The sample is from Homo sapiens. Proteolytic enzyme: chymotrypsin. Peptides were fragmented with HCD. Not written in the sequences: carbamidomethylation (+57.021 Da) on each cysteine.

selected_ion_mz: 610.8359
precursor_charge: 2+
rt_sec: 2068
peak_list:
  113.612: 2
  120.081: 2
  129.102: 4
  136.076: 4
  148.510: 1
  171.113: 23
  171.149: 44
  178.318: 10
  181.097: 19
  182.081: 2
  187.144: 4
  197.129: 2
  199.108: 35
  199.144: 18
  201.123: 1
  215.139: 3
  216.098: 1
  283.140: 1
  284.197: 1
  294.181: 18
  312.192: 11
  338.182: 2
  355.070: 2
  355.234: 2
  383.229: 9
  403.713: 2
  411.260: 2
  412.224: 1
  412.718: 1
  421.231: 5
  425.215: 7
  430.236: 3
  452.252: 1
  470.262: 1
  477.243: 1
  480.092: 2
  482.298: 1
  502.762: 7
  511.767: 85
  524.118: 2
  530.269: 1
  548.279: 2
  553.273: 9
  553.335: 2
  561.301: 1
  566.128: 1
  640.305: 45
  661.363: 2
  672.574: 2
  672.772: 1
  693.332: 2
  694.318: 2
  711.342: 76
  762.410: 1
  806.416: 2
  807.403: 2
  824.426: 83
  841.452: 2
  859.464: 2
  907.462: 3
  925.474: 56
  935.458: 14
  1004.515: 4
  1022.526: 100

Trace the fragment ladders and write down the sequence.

The precursor has m/z 610.8359 and charge 2+, which gives a neutral mass of 1219.657 Da.

y ions read from the C-terminal end; the starting point is water plus a proton (19.018):
y1 182.081: +163.063 = Y
y2 338.182: +156.101 = R
y3 425.215: +87.033 = S
y4 553.273: +128.058 = Q
y5 640.305: +87.032 = S
y6 711.342: +71.037 = A
y7 824.426: +113.084 = L/I
y8 925.474: +101.048 = T
y9 1022.526: +97.052 = P
Subtracting the last y ion from MH+: 198.14 = tentatively V + V

Sequence with mass gaps: <198.14>PTLASQSRY. L stands for leucine or isoleucine, which have the same mass.

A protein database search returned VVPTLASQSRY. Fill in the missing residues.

198.14: VV, 198.137 by calculation
Calculated mass 1219.656 Da; observed 1219.657 Da.

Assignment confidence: 99%
Peak annotations: y9 at 1022.526, y9^2+ at 511.767, y7 at 824.426, y6 at 711.342, y8 at 925.474, y5 at 640.305, a2 at 171.149, int PT at 199.108, int PT-28 at 171.113, int PT-18 at 181.097, b2 at 199.144, int PTL-18 at 294.181, int PTL at 312.192, int PTLA at 383.229, y4 at 553.273, y9-18^2+ at 502.762, y3 at 425.215, y9-18 at 1004.515, int TL-28 at 187.144, imm(Y) at 136.076, y8-18 at 907.462, int TL at 215.139, y6-17 at 694.318, y1 at 182.081, int VPTL at 411.260, y2 at 338.182, int VP at 197.129, y7-18 at 806.416, y6-18 at 693.332, y7-18^2+ at 403.713, y7-17 at 807.403, y10^2+ at 561.301, int PTLAS at 470.262, int SQ at 216.098, y7^2+ at 412.718